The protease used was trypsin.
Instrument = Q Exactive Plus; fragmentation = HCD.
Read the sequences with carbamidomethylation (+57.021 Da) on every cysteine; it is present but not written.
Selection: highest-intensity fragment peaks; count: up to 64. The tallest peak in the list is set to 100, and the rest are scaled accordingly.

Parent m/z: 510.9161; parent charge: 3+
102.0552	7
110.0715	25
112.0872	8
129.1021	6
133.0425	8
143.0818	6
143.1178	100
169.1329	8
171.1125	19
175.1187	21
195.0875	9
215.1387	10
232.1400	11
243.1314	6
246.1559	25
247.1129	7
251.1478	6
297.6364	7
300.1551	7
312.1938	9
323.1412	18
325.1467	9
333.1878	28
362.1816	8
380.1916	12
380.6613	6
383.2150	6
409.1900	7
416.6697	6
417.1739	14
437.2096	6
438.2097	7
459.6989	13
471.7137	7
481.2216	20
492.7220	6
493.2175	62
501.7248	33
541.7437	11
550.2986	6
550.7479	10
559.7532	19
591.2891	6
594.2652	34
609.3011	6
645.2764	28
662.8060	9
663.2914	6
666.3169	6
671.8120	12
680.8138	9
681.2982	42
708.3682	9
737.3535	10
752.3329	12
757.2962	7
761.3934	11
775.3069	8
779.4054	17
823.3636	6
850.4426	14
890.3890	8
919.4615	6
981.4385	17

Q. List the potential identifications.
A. GIEIHGTAASTCTGR (confident, 99%)

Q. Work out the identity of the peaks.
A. 143.1178 a2+ | 493.2175 y4+ | 681.2982 y6+ | 594.2652 y5+ | 333.1878 y3+ | 110.0715 imm. H | 175.1187 y1+ | 559.7532 y11++ | 171.1125 b2+ | 779.4054 b8+ | 981.4385 y10+ | 850.4426 b9+ | 671.8120 y13-H2O++ | 752.3329 y7+ | 380.1916 int EIH | 232.1400 y2+ | 761.3934 b8-H2O+ | 550.7479 y11-H2O++ | 215.1387 int IE-CO | 737.3535 y14++ | 680.8138 y13++ | 708.3682 b7+ | 195.0875 int HG | 133.0425 imm. C(cam) | 112.0872 imm. R-NH3 | 362.1816 int EIH-H2O | 102.0552 imm. E | 300.1551 b3+ | 297.6364 y5++ | 247.1129 y4++ | 823.3636 y8+ | 919.4615 b10-H2O+ | 550.2986 b5+ | 663.2914 y6-H2O+ | 143.0818 int AA | 243.1314 int IE | 251.1478 int IH

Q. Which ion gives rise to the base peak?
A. The peak at m/z 143.1178 comes from a2+, that is, the first 2 residues (GI), charge 1+, minus CO.

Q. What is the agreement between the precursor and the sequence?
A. Against the calculated m/z of 510.9158, the error is +0.5 ppm.

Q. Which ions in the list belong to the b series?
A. b2, b3, b5, b7, b8 and b9.

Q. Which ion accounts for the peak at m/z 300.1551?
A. m/z 300.1551 is assigned as b3+, that is, the first 3 residues (GIE), charge 1+.